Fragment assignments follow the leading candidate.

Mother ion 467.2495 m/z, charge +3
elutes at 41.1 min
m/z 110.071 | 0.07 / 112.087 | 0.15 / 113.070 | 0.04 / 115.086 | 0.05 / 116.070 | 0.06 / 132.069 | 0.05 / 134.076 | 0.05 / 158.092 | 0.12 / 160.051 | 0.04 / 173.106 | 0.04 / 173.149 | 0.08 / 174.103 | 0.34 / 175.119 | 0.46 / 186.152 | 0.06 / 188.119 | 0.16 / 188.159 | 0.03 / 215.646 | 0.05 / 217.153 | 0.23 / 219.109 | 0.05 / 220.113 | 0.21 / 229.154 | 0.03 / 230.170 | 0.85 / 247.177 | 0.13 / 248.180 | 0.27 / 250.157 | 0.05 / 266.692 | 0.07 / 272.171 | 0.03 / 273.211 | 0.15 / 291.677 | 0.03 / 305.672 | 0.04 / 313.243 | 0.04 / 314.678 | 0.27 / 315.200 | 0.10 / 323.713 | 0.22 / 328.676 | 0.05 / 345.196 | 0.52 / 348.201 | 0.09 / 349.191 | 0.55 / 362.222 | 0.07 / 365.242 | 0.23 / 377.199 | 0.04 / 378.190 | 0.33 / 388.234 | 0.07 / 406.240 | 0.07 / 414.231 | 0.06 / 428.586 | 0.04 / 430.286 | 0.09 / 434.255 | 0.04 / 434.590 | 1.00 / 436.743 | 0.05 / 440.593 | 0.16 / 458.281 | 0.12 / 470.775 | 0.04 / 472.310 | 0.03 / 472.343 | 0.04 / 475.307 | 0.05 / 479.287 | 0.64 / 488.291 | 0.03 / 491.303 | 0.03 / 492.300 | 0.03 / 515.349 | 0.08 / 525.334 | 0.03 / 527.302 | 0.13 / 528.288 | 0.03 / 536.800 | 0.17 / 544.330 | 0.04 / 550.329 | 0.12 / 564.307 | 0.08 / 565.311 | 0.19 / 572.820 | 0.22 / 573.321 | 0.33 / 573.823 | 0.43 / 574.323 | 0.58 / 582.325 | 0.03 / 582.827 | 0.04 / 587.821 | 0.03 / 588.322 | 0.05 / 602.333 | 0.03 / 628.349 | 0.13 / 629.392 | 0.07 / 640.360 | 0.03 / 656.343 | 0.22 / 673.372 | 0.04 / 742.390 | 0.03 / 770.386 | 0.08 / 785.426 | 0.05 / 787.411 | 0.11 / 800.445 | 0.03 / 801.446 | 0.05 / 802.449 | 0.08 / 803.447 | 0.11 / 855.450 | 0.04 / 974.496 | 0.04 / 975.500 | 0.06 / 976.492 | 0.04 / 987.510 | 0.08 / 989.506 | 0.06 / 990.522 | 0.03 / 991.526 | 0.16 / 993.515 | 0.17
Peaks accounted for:
| m/z | ion |
|---|---|
| 434.590 | parent-H3PO4+++ |
| 230.170 | intact tag |
| 479.287 | y6-H3PO4++ |
| 345.196 | b1 |
| 175.119 | y1 |
| 323.713 | y3++ |
| 656.343 | b4-H3PO4 |
| 112.087 | immonium R-NH3 |
| 527.302 | b3-H3PO4 |
| 458.281 | b2 |
| 158.092 | y1-NH3 |
| 315.200 | y3-NH3++ |
| 430.286 | a2 |
| 515.349 | y2-NH3 |
| 770.386 | b5-H3PO4 |
| 629.392 | y3-NH3 |
| 388.234 | y4++ |
| 266.692 | y2++ |
Assignment: [TMT6plex]-DIS[Phospho]ENK[TMT6plex]R [50%]; else [TMT6plex]-DLS[Phospho]ENK[TMT6plex]R [50%]
The sequence fits with Ile and with Leu.
Neutral mass: 1398.727 Da

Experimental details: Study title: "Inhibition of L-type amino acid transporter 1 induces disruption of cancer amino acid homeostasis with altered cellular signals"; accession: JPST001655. The sample originates from Homo sapiens. The sample: material: biliary tract cancer cells; strain: KKU-100; time: 15 min; extract: Fe(III)-IMAC phosphopeptide enrichment. Proteins were proteolysed with trypsin. The spectra were recorded on Q Exactive.